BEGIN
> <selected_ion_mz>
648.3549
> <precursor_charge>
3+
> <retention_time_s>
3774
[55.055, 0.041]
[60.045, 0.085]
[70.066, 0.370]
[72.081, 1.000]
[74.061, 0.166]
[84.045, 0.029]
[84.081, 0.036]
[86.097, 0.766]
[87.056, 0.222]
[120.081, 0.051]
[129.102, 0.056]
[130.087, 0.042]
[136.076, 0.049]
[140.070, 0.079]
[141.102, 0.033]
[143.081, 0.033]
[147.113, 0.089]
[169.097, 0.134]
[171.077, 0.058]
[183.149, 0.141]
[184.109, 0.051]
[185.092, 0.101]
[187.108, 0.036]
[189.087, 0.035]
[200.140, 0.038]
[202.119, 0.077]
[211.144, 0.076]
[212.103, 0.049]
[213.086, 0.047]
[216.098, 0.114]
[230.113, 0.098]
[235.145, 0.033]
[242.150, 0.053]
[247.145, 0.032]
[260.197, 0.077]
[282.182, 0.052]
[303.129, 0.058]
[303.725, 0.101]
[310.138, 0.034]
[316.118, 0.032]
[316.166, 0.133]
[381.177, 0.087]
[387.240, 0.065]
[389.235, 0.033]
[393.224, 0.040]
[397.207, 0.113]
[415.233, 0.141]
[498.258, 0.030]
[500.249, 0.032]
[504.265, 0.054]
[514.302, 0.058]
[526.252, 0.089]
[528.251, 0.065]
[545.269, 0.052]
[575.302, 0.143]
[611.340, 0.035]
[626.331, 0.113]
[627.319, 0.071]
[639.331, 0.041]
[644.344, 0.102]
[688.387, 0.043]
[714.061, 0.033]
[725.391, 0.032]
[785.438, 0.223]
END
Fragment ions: 60.045 immonium S, 70.066 immonium P, 72.081 immonium V, 74.061 y1^2, 84.045 immonium E-H2O, 84.081 immonium K-NH3, 86.097 immonium L/I, 87.056 immonium N, 120.081 immonium F, 129.102 y1-H2O, 130.087 y1-NH3, 141.102 int PA-CO, 147.113 y1, 169.097 int PA, 171.077 int ST-H2O, 183.149 int LP-CO, 187.108 int VS, 189.087 int ST, 202.119 a2, 211.144 int LP, 212.103 b2-H2O, 213.086 b2-NH3, 216.098 int TN, 230.113 b2, 247.145 int FV, 260.197 y2, 282.182 int PIA, 303.129 int STN, 310.138 b3-NH3, 316.166 int PAF, 381.177 b4-NH3, 389.235 y3, 393.224 y7^2, 397.207 int PIAD, 415.233 int PAFV, 504.265 y4, 514.302 int PAFVV, 526.252 int PIADE, 528.251 b5-NH3, 545.269 b5, 575.302 y5, 626.331 b6-H2O, 627.319 b6-NH3, 639.331 int PIADEL, 644.344 b6, 688.387 y6, 725.391 b7-H2O, 785.438 y7
Possible peptides:
1. QTPAFVVSTNLPIADELK, probability 99%
PTMs: none
Calculated monoisotopic mass: 1942.0411 Da
Precursor mass error: +0.9 ppm
Backbone bonds with an ion: 10 of 17
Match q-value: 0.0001
Protein's organism: Fructobacillus tropaeoli
Observed mass: 1942.043 Da
Order taken from the database: Q1-T2, P3-F5, V7-L11

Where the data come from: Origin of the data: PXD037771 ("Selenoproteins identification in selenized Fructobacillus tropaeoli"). The sample material stems from Fructobacillus tropaeoli. Sample conditions: strain: CRL 2034; material: cell-free extract; medium: MRSf; time: 24 h growth; extract: size-exclusion chromatography selenium peak fraction, trypsin digest. The peptides result from digestion with trypsin. Fragmentation: HCD; instrument: Q Exactive HF.